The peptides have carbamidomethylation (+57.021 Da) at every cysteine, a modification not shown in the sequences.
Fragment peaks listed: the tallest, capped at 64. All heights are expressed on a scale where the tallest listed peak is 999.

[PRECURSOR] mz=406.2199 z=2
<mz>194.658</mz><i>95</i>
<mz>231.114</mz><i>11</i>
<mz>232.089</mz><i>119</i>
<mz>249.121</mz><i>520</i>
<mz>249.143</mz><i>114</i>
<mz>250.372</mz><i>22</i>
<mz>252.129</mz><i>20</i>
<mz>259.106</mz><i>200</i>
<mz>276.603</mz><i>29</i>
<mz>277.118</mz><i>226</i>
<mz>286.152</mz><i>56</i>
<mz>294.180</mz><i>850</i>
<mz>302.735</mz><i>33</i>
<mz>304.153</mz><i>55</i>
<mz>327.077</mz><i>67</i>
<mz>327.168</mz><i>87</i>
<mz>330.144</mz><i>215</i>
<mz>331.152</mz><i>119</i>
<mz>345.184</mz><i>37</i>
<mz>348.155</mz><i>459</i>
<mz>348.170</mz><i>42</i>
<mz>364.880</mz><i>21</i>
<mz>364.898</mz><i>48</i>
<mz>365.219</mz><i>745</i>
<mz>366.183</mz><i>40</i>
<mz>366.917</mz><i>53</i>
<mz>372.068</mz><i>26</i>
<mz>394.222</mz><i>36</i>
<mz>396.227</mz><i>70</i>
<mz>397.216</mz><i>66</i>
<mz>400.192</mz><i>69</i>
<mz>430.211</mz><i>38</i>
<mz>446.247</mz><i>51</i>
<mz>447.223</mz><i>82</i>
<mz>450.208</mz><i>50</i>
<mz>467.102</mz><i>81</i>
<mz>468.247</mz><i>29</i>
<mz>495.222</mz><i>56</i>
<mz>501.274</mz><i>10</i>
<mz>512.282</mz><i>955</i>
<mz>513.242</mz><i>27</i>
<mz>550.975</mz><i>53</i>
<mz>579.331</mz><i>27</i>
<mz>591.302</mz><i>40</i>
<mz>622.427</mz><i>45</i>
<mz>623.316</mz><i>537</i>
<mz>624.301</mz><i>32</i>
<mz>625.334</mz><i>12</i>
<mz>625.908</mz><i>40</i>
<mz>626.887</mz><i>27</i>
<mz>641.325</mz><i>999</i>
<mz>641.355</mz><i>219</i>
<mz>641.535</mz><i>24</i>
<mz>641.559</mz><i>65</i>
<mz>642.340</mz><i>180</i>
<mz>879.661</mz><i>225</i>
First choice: GIEFAFK (confidence 95%)
Formula: C40H58N8O10
Monoisotopic mass: 810.4276 Da
Error: -2.9 ppm
Intensity explained: 70%
Order not shown by the fragments: G1-I2, F6-K7
Matched peaks: 249.12 -> EF-28 internal, 259.11 -> EF-18 internal, 277.12 -> EF internal, 294.18 -> y2, 330.14 -> EFA-18 internal, 348.16 -> EFA internal, 365.22 -> y3, 397.22 -> parent-18(2+), 447.22 -> b4, 495.22 -> EFAF internal, 512.28 -> y4, 623.32 -> y5-18, 624.30 -> y5-17, 641.33 -> y5

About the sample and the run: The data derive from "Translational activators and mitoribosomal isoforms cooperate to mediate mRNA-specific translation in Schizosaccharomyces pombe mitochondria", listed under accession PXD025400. The sample material stems from Schizosaccharomyces pombe 927. Conditions of this sample: material: mitochondria; extract: anti-cMyc immunoprecipitate. The protease here was trypsin. The experiment used timsTOF Pro as its mass spectrometer.